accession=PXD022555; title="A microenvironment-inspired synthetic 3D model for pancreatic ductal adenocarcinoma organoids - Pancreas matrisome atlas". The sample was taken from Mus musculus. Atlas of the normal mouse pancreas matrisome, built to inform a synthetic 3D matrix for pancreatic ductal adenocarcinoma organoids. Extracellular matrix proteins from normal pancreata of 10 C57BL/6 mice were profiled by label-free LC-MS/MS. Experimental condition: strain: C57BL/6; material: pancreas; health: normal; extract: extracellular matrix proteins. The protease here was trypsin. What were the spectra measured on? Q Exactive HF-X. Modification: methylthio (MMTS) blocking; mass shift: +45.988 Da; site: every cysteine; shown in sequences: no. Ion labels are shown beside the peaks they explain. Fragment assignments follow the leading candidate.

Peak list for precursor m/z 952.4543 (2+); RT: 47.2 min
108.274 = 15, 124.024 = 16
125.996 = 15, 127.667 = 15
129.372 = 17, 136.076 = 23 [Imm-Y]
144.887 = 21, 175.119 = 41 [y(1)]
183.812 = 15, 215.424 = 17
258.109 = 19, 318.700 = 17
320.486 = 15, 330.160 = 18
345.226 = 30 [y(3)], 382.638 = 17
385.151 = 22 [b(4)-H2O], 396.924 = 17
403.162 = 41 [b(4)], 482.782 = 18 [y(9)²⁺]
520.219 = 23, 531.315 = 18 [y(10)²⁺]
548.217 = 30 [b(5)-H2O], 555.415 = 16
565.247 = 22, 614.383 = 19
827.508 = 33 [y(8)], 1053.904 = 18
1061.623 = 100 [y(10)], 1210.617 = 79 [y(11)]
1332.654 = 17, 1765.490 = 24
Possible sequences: {"[-17.0265]-QGFSYQCPHGQVVVAVR": "fairly high, 90%"}
Modified residues: cyclisation to pyroglutamate on the N-terminus; Formula: C84H126N24O23S2; Calculated monoisotopic mass: 1902.8869 Da; Mass error: +3.7 ppm; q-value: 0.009; Source protein: Dermatopontin (Dpt, Q9QZZ6); Species: Mus musculus